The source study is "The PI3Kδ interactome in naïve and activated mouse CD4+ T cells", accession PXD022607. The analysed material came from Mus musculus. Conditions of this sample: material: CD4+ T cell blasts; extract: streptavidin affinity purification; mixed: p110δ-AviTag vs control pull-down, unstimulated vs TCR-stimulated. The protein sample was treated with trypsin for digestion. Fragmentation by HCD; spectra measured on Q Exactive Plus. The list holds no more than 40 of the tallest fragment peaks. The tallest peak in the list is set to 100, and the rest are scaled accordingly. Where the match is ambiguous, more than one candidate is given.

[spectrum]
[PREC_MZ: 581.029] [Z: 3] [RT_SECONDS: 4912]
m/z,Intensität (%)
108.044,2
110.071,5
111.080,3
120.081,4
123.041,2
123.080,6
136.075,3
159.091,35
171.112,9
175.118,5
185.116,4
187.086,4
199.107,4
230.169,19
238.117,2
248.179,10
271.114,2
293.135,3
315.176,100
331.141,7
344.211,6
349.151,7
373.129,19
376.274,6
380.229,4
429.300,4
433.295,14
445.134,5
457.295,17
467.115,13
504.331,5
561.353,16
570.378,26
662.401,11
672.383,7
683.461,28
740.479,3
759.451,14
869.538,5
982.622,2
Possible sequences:
- (+229.16)-NIIIWLPTGAGK(+229.16) - 99%
Modifications: a TMT 6/10/11-plex tag on the N-terminus and a TMT 6/10/11-plex tag on K12; Monoisotopic mass: 1740.0704 Da; Matched intensity: 51%; Bonds covered: 11 of 11; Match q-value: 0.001; Neutral mass: 1740.065 Da; Stretches of unproven order: none
What each peak is:
* 159.091 = W immonium
* 171.112 = int. PT-CO
* 199.107 = int. PT
* 230.169 = tag ion
* 344.211 = b1
* 376.274 = y1
* 380.229 = y6++
* 429.300 = a2
* 433.295 = y2
* 457.295 = b2
* 504.331 = y3
* 561.353 = y4
* 570.378 = b3
* 662.401 = y5
* 683.461 = b4
* 759.451 = y6
* 869.538 = b5
* 982.622 = b6